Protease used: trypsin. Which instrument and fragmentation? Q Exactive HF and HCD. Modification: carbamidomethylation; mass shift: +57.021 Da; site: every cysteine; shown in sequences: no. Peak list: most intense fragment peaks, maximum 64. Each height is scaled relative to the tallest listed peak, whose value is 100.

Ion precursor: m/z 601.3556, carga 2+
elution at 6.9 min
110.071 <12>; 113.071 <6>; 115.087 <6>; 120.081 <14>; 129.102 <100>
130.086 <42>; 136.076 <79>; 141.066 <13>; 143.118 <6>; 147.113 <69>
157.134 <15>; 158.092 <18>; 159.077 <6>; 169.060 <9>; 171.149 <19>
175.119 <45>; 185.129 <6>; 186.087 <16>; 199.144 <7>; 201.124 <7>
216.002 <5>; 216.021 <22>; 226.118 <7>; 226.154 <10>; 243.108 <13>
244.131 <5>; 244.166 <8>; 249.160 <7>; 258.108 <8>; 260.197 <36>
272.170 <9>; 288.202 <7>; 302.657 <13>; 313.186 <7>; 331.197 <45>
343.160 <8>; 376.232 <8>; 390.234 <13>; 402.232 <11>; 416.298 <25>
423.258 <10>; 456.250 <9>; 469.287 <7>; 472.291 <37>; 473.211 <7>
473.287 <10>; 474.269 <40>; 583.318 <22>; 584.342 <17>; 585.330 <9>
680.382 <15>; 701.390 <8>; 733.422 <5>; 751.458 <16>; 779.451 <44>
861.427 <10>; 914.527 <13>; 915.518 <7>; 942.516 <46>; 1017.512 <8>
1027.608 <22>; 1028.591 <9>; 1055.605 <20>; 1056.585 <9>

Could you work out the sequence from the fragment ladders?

From precursor m/z 601.3556 and charge 2+, the neutral mass comes to 1200.697 Da.

y fragments, read from the C-terminus, starting with one water and one proton (19.018):
y1 147.113: +128.095 = K
y2 260.197: +113.084 = L/I
y3 423.258: +163.061 = Y
y 733.422: +310.164 = unidentified residues
MH+ minus the last y ion: 468.28 = unidentified residues

b ladder, read from the N-terminal end, beginning with a proton (1.007):
b2 199.144: +198.137 = perhaps V + V
b3 313.186: +114.042 = N
b4 469.287: +156.101 = R
b6 680.382: +211.095 = a mass that would fit N + P
b7 779.451: +99.069 = V
b8 942.516: +163.065 = Y
b9 1055.605: +113.089 = L/I
From the last b ion to the whole peptide (MH+ - H2O): 128.09 = K

Sequence with mass gaps: [198.137 Da]NR[211.095 Da]VYLK. Leu and Ile weigh the same, so both are written L.

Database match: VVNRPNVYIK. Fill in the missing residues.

VV weighs 198.137, for the gap of 198.137.
PN weighs 211.096, for the gap of 211.095.
The whole peptide comes to 1200.698 Da, against 1200.697 measured.

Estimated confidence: very strong, 99%
Identified fragments:
147.11,y1
260.20,y2
423.26,y3
733.42,y6
199.14,b2
313.19,b3
469.29,b4
680.38,b6
779.45,b7
390.23,b7^2
942.52,b8
1055.61,b9
129.10,y1-18
130.09,y1-17
171.15,a2
751.46,a7
1027.61,a9
136.08,imm. Y